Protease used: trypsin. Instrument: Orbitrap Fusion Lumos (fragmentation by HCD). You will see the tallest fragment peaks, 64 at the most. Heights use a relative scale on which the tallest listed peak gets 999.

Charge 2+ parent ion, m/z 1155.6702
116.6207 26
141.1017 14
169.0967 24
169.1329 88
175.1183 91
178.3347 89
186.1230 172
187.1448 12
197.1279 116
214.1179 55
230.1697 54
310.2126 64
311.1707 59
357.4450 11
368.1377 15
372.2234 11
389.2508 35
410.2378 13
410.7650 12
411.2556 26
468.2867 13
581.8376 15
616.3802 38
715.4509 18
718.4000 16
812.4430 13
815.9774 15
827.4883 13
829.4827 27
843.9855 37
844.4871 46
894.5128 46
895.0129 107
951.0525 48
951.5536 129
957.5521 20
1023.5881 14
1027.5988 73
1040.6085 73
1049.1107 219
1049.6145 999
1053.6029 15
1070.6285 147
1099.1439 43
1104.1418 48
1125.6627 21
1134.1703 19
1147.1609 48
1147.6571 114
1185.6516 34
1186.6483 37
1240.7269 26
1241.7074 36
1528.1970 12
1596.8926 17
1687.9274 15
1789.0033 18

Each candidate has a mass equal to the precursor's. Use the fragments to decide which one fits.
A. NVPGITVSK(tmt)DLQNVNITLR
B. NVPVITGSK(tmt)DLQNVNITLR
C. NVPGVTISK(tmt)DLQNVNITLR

B. The number of matched b and y ions is 13 for A, 17 for B and 13 for C.

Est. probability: 0.99
Marked peaks:
ion	m/z
y1+	175.1183
y3+	389.2508
y5+	616.3802
y6+	715.4509
y7+	829.4827
y8+	957.5521
y9+	1070.6285
y10+	1185.6516
y13++	843.9855
y14++	894.5128
y15++	951.0525
y17++	1049.1107
b2+	214.1179
b3+	311.1707
b4+	410.2378
b9+	1125.6627
b10+	1240.7269
y3-NH3+	372.2234
y9-NH3+	1053.6029
y17-NH3++	1040.6085
a2+	186.1230
p-NH3++	1147.1609
internal PVI	310.2126
internal PVIT	411.2556
intact tag	230.1697
y13++ 13C	844.4871
p-NH3++ 13C	1147.6571
y10+ 13C	1186.6483